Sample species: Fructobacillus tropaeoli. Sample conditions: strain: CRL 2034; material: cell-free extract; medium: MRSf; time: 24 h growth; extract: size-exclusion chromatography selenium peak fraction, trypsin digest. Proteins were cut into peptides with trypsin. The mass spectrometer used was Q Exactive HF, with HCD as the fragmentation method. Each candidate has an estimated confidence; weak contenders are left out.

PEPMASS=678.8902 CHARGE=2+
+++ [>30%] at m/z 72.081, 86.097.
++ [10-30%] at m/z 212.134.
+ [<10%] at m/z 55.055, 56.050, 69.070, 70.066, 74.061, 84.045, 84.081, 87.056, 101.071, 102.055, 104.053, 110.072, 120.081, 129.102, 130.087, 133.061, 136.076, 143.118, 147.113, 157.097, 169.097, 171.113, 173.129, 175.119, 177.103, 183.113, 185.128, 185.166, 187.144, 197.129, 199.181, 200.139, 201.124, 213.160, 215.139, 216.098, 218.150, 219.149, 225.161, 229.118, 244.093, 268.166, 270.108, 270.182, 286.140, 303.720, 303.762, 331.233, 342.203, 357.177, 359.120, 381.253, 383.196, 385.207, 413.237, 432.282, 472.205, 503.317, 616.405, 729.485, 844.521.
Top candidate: VGIDQDILATIAK (confidence 99%)
Mods: none; Calculated monoisotopic mass: 1355.7660 Da; Mass error: -0.1 ppm; Share of listed intensity explained: 77%; Cleavages seen: 11 of 12; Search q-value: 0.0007; Protein: Glutamine-binding protein/glutamine transport system permease (FTRO_0060550, A0A3F3HFX7); Location: 54-66; Organism: Fructobacillus tropaeoli; Precursor neutral mass: 1355.766 Da
Fragment ions: 147.113 [y1], 218.150 [y2], 331.233 [y3], 432.282 [y4], 503.317 [y5], 616.405 [y6], 729.485 [y7], 844.521 [y8], 157.097 [b2], 270.182 [b3], 385.207 [b4], 130.087 [y1-17], 200.139 [y2-18], 201.124 [y2-17], 129.102 [a2], 143.118 [int(GI-28)], 171.113 [int(GI)], 185.128 [int(LA)], 187.144 [int(TI-28)], 197.129 [int(TI-18)], 215.139 [int(TI)], 216.098 [int(DQ-28)], 229.118 [int(ID)], 244.093 [int(DQ)], 286.140 [int(GID)], 342.203 [int(DIL)], 357.177 [int(IDQ)], 359.120 [int(DQD)], 413.237 [int(DILA)], 472.205 [int(IDQD)], 72.081 [V immonium], 74.061 [T immonium], 84.045 [Q-17 immonium], 84.081 [K-17 immonium], 86.097 [L/I immonium], 101.071 [Q immonium]